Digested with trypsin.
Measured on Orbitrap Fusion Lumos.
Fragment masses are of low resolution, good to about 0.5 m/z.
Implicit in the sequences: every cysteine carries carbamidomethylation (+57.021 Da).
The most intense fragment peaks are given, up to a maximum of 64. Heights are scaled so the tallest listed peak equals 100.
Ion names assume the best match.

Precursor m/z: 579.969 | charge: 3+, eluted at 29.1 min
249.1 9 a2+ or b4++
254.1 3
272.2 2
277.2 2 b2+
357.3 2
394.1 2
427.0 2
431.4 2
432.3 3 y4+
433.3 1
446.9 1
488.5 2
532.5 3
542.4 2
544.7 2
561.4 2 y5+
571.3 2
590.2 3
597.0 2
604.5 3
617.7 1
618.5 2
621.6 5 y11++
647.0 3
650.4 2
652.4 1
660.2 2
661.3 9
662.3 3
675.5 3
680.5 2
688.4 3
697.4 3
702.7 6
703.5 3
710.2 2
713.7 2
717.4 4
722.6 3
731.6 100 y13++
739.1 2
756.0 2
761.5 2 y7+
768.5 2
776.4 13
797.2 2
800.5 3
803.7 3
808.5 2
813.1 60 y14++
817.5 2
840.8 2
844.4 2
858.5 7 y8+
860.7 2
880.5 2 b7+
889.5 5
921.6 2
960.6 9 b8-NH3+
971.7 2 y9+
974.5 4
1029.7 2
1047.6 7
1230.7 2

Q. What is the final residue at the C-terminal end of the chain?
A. Arginine [R].

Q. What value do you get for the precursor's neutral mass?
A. The m/z less the proton mass (1.00728), all multiplied by 3, is 1736.885 Da.

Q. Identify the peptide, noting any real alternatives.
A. IYGYNRLPVTEAEGR (very strong, 99%)

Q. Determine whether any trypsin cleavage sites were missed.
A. Cleavage did not occur after R6; the total is 1.

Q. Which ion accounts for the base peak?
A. The peak at m/z 731.6 belongs to y13++, i.e. the last 13 residues (GYNRLPVTEAEGR), charge 2+.

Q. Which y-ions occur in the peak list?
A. y4, y5, y7, y8, y9, y11, y13 and y14.